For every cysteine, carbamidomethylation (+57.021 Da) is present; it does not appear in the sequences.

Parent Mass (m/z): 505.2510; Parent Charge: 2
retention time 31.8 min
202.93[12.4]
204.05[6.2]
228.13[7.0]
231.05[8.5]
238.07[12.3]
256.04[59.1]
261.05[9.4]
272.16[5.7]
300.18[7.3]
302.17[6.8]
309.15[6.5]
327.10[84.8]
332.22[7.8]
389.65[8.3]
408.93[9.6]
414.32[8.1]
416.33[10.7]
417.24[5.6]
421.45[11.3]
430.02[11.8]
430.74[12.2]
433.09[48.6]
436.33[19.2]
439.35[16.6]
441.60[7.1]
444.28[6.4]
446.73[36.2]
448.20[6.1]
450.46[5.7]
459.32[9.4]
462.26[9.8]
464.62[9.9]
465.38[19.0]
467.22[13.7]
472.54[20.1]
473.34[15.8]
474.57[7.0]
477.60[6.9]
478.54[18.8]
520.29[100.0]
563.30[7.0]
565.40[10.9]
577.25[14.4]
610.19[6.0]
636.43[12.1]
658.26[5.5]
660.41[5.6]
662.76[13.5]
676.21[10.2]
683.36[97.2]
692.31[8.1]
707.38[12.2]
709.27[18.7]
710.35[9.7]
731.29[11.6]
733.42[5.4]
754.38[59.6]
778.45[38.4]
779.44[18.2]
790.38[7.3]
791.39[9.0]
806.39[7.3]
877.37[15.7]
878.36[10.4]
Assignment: [Formyl]-VQAYSTAGGK
Confidence: likely, 80%
Neutral mass: 1008.487 Da
Assigned peaks:
a2: 228.13
b2-18: 238.07
b2: 256.04
y3: 261.05
b3-18: 309.15
b3: 327.10
y4: 332.22
y5: 433.09
a4: 462.26
y6: 520.29
b5: 577.25
b6-18: 660.41
y7: 683.36
b7-18: 731.29
y8: 754.38
b8: 806.39

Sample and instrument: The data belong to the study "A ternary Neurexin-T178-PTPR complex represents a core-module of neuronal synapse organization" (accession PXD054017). The study's record names Mus musculus and Rattus norvegicus. Enzyme: trypsin. Low-resolution MS/MS; allow 0.5 m/z on fragment masses.